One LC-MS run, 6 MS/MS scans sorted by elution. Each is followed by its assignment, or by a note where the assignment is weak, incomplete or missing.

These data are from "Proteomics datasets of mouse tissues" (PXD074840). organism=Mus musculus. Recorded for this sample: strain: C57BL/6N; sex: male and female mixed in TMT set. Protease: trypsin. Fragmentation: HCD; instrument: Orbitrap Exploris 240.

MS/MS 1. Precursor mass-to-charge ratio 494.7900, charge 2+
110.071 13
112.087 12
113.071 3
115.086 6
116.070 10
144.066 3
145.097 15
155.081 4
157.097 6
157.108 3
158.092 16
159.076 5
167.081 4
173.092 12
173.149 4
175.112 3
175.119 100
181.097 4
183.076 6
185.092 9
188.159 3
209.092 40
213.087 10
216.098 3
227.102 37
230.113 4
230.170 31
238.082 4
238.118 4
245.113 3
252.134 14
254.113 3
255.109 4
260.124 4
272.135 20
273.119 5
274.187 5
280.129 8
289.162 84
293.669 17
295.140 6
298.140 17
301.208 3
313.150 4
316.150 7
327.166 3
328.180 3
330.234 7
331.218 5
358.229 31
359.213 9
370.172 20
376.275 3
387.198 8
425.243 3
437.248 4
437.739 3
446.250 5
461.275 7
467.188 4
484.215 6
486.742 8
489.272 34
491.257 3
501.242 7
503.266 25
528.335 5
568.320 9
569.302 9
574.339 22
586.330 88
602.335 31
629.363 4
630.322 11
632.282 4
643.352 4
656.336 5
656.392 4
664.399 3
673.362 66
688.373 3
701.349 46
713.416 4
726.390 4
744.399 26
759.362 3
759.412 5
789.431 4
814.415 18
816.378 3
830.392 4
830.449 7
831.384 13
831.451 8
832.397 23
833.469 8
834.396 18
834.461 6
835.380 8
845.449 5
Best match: (tmt)-ALNQGTR - 45%
Explained peaks: {"y1": 175.119, "intact tag": 230.170, "y1-NH3": 158.092, "imm R-NH3": 112.087, "b3": 528.335, "b4": 656.392, "b5": 713.416, "y1-H2O": 157.108, "y6": 688.373, "b1": 301.208}

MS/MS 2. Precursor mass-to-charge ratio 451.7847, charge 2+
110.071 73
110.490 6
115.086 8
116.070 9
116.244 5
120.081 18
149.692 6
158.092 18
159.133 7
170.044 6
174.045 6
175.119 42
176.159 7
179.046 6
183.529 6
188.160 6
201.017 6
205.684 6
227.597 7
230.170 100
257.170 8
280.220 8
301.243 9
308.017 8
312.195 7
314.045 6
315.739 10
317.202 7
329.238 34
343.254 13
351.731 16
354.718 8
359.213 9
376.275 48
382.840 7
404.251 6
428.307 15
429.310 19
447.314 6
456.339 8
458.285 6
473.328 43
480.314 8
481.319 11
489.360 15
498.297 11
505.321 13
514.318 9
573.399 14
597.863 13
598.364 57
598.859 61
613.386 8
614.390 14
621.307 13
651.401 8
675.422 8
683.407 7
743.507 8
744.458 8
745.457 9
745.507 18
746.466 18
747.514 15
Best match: not identified

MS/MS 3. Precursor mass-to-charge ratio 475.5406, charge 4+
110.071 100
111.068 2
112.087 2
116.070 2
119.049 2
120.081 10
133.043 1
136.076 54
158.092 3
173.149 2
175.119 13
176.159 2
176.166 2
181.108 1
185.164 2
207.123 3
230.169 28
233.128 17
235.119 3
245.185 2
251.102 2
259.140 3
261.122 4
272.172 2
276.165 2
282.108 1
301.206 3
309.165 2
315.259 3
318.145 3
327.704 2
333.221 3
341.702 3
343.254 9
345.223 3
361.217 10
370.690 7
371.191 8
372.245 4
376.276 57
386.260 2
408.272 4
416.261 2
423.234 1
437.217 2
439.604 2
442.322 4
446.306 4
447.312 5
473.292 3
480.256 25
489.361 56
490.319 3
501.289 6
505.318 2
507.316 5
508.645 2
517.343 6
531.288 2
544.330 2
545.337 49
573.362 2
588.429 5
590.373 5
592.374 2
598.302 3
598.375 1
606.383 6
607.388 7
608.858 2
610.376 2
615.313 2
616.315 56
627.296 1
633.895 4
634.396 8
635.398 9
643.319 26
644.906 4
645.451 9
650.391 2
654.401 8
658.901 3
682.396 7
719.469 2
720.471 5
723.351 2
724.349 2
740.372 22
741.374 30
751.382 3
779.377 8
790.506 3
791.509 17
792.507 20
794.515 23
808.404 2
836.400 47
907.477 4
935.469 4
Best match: no peptide assigned

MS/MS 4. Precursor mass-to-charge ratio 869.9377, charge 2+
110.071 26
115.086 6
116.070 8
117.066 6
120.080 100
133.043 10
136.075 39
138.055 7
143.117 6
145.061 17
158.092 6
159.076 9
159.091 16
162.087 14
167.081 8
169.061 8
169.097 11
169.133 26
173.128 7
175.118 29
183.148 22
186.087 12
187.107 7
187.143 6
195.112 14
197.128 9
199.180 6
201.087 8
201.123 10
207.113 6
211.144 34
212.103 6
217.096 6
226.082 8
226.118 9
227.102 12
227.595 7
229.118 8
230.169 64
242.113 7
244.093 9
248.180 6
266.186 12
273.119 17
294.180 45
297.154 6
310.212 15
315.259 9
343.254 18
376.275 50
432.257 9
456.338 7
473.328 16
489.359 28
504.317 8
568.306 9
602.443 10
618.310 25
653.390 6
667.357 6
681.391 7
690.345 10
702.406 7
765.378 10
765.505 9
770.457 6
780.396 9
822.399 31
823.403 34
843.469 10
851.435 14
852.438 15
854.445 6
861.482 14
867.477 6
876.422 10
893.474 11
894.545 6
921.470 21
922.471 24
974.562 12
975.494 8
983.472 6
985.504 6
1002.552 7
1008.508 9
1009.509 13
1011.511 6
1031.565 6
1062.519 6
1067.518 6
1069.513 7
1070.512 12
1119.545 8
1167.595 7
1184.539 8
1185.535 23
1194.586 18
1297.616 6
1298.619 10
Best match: no confident match
Several fragments fit a peptide of similar m/z: (tmt)-LC(cam)DFGVSGQLIDSMANSFVGTR, 3+, precursor 868.43. Ions: y1 175.118, y4 432.257, b3 618.310, b4 765.378, y7 780.396, b5 822.399, y8 851.435, b6 921.470, b7 1008.508, y10 1069.513, y11 1184.539, y12 1297.616

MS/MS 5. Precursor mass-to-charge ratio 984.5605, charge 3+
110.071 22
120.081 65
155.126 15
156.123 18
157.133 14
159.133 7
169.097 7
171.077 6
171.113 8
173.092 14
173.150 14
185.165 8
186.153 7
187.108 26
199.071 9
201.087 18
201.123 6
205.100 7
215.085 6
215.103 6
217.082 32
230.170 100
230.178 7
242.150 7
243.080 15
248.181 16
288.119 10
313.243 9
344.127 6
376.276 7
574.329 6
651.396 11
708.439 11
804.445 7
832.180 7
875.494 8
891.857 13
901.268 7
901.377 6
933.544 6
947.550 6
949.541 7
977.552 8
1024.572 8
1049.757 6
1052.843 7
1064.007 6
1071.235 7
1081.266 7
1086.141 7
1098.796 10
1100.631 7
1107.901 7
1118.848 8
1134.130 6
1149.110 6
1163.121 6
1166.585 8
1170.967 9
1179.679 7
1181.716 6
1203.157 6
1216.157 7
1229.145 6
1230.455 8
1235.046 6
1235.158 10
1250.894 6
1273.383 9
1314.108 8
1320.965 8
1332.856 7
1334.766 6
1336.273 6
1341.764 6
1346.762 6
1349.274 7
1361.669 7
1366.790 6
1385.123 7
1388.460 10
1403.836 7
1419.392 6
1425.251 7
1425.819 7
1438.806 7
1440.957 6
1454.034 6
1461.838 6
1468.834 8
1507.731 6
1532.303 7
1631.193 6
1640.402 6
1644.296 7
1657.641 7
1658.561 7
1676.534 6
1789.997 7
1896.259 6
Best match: no confident match

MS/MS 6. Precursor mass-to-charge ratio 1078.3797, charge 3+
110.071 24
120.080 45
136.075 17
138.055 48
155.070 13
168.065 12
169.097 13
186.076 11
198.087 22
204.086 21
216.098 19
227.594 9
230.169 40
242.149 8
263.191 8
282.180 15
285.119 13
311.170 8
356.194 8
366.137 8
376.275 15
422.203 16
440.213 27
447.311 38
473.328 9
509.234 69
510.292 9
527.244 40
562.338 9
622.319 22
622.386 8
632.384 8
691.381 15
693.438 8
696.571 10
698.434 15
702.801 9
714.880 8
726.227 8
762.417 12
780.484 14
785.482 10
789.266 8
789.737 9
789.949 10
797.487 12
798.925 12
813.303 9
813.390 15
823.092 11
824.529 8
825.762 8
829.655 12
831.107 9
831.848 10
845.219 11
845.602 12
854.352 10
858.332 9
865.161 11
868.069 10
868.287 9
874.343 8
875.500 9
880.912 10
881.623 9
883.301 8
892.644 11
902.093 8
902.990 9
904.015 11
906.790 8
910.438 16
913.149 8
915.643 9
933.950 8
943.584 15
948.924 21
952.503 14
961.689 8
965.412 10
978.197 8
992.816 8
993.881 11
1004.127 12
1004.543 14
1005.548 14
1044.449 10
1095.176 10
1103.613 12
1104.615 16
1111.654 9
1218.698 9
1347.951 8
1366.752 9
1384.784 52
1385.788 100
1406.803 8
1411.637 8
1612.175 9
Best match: unknown